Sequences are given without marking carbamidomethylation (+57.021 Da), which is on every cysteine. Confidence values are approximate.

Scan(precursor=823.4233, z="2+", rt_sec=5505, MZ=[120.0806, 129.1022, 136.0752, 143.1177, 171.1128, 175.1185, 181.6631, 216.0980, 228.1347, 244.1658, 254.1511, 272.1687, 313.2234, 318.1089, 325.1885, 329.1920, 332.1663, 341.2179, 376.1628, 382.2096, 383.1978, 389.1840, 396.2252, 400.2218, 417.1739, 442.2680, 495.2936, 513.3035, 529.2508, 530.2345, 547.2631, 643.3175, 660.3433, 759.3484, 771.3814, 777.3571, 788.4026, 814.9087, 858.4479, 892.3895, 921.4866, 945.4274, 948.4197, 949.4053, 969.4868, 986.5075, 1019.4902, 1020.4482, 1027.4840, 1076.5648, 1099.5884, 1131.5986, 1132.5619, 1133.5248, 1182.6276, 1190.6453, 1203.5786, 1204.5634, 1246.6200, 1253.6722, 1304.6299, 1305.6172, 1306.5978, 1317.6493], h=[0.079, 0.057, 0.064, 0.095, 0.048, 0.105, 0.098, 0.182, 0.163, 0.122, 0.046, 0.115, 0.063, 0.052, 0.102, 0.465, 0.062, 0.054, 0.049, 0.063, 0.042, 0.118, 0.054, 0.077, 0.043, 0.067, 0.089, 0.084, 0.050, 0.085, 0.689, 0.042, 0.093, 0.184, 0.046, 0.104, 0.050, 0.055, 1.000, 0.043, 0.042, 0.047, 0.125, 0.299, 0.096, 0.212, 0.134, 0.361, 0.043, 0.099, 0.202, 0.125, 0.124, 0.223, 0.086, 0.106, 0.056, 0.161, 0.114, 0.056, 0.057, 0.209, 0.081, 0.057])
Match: TNLAM(+15.99)LQPTIPGW(+31.99)R
Probability: 90%
Modified residues: oxidation on M5 and dioxidation on W13 | Formula: C72H116N20O22S | Precursor error: +1.6 ppm | Bond coverage: 10 of 13 | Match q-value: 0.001 | Source protein: Phosphoenolpyruvate carboxykinase [GTP] (pckG, P9WIH3)
Peak assignments: y1 = 175.1185; y7 = 858.4479; y10 = 1246.6200; y11 = 1317.6493; b2 = 216.0980; b4 = 400.2218; b5 = 547.2631; b6 = 660.3433; b7 = 788.4026; b9 = 986.5075; b10 = 1099.5884; b12 = 1253.6722; y2-NH3 = 376.1628; y10-CH4SO = 1182.6276; b4-H2O = 382.2096; b4-NH3 = 383.1978; b5-H2O = 529.2508; b5-NH3 = 530.2345; b6-NH3 = 643.3175; b7-NH3 = 771.3814; b9-NH3 = 969.4868; prec-NH3^2 = 814.9087; NL internal = 228.1347; LAM(+15.99) internal = 332.1663

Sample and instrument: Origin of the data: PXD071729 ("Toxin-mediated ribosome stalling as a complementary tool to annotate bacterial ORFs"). The sample is from Mycobacterium tuberculosis H37Rv. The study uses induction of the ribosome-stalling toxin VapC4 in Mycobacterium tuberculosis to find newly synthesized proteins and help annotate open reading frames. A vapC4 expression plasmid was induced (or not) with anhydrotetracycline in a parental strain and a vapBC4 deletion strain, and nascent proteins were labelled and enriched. Digestion protease: trypsin. Run on Orbitrap Eclipse.